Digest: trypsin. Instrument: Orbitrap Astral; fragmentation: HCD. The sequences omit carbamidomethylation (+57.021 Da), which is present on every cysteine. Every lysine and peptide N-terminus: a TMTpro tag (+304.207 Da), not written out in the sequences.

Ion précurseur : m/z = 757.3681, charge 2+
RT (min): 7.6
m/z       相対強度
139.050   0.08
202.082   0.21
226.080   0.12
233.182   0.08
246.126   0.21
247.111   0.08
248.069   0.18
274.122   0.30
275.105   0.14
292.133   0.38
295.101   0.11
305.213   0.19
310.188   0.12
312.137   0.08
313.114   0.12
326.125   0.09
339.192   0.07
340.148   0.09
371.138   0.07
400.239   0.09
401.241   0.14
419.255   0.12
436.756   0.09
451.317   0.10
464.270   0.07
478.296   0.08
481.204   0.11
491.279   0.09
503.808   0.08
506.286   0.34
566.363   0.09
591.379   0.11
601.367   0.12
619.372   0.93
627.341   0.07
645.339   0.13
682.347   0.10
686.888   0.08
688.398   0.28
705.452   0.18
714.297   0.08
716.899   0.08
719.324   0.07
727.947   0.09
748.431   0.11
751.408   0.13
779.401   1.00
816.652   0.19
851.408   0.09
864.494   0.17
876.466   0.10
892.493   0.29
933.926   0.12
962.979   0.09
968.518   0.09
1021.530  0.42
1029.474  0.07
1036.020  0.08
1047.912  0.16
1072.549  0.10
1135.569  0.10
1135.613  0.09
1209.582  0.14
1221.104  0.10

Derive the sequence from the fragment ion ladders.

The precursor at m/z 757.3681 with charge 2+ has a neutral mass of 1512.722 Da.

In the b series, reading runs from the N-terminus and begins at a proton (1.007):
b1 419.255: +418.248 = N with the terminal +304.21
b2 506.286: +87.031 = S
b3 619.372: +113.086 = L/I
b4 779.401: +160.029 = C(+57.02)
b5 892.493: +113.092 = L/I
b6 1021.530: +129.037 = E
b7 1135.569: +114.039 = N
Remainder from the last b ion to MH+ minus water: 360.15 = residues not identified by this step

These steps get as far as NSLCLEN[360.15], leaving the gaps open. Leu and Ile weigh the same, so both are written L.

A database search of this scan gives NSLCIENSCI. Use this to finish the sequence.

The gap of 360.15 is SC(cam)I, calculated 360.147.
The peptide's calculated mass is 1512.724 Da.

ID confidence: 99%
Fragment ions:
292.13 y2
419.26 b1
506.29 b2
619.37 b3
779.40 b4
892.49 b5
1021.53 b6
1135.57 b7
274.12 y2-H2O
601.37 b3-H2O
478.30 a2
591.38 a3
751.41 a4
864.49 a5
305.21 intact tag